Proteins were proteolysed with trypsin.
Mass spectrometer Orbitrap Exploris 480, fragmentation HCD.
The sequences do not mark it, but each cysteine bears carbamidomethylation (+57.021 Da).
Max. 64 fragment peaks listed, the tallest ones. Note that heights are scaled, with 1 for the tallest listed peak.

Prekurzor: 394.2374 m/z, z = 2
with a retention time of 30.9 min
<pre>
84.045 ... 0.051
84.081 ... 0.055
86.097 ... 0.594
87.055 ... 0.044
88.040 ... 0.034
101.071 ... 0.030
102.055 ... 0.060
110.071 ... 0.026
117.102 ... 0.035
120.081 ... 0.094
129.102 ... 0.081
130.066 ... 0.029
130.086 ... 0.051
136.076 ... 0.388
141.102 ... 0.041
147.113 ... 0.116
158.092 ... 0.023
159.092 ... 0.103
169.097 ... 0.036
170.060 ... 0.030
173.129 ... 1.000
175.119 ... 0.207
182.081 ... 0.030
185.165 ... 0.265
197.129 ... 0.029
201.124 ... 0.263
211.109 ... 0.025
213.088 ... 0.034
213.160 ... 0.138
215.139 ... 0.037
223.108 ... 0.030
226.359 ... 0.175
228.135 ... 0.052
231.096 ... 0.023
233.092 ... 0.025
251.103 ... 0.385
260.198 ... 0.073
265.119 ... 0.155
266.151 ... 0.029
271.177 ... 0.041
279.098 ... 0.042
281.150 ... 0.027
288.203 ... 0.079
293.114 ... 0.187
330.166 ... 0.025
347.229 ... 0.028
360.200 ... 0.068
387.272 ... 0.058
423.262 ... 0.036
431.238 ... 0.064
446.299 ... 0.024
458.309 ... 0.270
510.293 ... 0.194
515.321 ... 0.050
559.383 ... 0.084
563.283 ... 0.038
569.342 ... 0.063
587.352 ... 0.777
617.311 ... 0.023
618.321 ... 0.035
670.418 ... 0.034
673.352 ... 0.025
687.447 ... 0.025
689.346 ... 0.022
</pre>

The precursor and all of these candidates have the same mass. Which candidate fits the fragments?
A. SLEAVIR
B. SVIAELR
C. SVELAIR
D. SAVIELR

It's A: SLEAVIR. Ion matches (b and y): 7 for A, 2 for B, 2 for C and 2 for D.

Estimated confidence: 99%
Peak identities: E-18 immonium (84.045), L/I immonium (86.097), E immonium (102.055), y1-17 (158.092), a2 (173.129), y1 (175.119), int(VI-28) (185.165), b2 (201.124), int(VI) (213.160), y2-17 (271.177), y2 (288.203), b3 (330.166), y3 (387.272), y4 (458.309), y5-18 (569.342), y5 (587.352)